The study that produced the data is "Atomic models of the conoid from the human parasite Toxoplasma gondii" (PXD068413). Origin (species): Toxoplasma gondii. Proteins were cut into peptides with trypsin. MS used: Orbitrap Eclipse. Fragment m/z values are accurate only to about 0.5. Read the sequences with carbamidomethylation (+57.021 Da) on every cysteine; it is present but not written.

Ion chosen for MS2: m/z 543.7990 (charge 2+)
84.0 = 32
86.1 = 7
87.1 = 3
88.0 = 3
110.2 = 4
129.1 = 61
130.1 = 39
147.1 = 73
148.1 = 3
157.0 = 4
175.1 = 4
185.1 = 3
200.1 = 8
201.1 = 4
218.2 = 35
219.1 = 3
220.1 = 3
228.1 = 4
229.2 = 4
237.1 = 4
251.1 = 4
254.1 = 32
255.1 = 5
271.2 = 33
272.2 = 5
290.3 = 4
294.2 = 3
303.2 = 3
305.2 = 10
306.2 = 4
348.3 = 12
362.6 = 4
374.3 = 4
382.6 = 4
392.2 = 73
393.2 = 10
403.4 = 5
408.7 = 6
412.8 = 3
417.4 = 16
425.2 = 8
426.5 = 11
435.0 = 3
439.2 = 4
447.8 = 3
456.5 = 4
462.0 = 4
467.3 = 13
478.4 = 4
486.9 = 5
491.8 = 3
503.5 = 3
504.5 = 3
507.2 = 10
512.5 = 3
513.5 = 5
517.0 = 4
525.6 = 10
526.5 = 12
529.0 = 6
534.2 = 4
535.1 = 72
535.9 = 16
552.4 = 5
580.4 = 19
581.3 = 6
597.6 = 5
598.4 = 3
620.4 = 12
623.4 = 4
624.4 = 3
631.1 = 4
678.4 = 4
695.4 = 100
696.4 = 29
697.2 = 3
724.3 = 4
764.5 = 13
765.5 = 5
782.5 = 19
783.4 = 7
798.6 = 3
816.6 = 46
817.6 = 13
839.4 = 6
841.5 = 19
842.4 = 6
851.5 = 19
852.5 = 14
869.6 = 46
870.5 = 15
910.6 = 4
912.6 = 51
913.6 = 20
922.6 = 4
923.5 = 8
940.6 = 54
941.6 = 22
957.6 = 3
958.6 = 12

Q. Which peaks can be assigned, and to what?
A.
y1 +K 147.1
y2 +A 218.2
y3 +S 305.2
y4 +S 392.2
y5 +D 507.2
y6 +L 620.4
y8 +PV 816.6
b2 +NR 271.2
b4 +PV 467.3
b5 +L 580.4
b6 +D 695.4
b6²⁺ 348.3
b7 +S 782.5
b8 +S 869.6
b9 +A 940.6
y1-H2O 129.1
y4-H2O 374.3
b6-NH3 678.4
b7-H2O 764.5
b8-H2O 851.5
b9-H2O 922.6
b9-NH3 923.5
a4 439.2
a5 552.4
a8 841.5
y5²⁺ or b2-NH3 254.1
prec-H2O²⁺ 535.1
L/I immonium 86.1
y4 13C 393.2
b5 13C 581.3
b6 13C 696.4
b7 13C 783.4
y8 13C 817.6
b8 13C 870.5
b9 13C 941.6

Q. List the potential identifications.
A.
  NRPVLDSSAK (almost certain)

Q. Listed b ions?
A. b2, b4, b5, b6, b7, b8 and b9.

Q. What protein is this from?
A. Uncharacterized protein (TGME49_234250, S8ETW5), residues 253 to 262.

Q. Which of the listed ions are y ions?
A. y1, y2, y3, y4, y5, y6 and y8.

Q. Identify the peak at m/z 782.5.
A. The m/z 782.5 peak is b7, meaning the first 7 residues (NRPVLDS), charge 1+.